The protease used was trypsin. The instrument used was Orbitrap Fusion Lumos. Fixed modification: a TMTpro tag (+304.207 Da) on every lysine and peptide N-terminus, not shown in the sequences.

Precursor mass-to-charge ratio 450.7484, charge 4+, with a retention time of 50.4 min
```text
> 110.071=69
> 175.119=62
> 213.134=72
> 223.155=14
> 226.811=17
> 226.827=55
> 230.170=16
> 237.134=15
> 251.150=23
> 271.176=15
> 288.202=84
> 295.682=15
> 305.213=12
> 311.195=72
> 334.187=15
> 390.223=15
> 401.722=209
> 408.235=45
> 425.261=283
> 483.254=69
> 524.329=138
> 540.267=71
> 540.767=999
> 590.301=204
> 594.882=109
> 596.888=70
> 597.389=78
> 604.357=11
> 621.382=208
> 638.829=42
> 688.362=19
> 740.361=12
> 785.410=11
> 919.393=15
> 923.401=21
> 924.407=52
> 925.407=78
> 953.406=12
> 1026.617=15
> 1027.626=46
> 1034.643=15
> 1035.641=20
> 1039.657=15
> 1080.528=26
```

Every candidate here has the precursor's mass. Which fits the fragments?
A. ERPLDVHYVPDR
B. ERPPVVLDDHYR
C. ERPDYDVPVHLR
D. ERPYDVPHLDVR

(C)
Looking at matched b and y ions, we get 2 for A, 2 for B, 15 for C and 3 for D.

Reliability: 99%
Ions assigned:
175.119  y1
288.202  y2
425.261  y3
213.134  y3++
524.329  y4
621.382  y5
311.195  y5++
295.682  b2++
401.722  b4++
483.254  b5++
1080.528  b6
540.767  b6++
590.301  b7++
638.829  b8++
688.362  b9++
271.176  y2-NH3
408.235  y3-NH3
604.357  y5-NH3
785.410  b4-NH3
223.155  internal HL-CO
237.134  internal VH
251.150  internal HL
334.187  internal PVH
110.071  imm H
305.213  cleaved tag